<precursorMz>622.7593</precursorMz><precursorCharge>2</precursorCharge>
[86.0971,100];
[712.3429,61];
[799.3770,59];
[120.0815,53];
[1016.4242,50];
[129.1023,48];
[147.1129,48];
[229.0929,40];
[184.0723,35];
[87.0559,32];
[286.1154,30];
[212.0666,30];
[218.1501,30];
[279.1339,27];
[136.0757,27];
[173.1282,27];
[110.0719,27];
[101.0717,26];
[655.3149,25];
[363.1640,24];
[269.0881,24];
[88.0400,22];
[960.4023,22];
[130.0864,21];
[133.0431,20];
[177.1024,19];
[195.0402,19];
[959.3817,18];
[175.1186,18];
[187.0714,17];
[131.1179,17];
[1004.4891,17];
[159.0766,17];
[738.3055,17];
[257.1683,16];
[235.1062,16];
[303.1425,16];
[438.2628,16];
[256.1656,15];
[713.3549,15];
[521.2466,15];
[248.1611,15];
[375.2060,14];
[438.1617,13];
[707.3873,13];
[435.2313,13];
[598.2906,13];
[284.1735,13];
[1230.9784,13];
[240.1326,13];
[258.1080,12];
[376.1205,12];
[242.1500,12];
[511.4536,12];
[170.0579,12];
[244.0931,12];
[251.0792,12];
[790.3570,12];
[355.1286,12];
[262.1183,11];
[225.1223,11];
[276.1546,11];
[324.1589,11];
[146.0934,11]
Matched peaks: 279.1339: y2, 435.2313: y3, 598.2906: y4, 655.3149: y5, 712.3429: y6, 799.3770: y7, 1016.4242: y9, 229.0929: b2, 286.1154: b3, 212.0666: b2-NH3, 269.0881: b3-NH3, 87.0559: a1, 133.0431: imm. C(cam), 136.0757: imm. Y
Peptide matches:
1. NNGC(+57.02)SGGYRPY	0.99
Modifications: carbamidomethylation on C4
Calculated mass: 1243.5040 Da
Measured neutral mass: 1243.504 Da
Stretches of unproven order: P10-Y11

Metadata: The protease here was trypsin. Note that fragmentation was by HCD.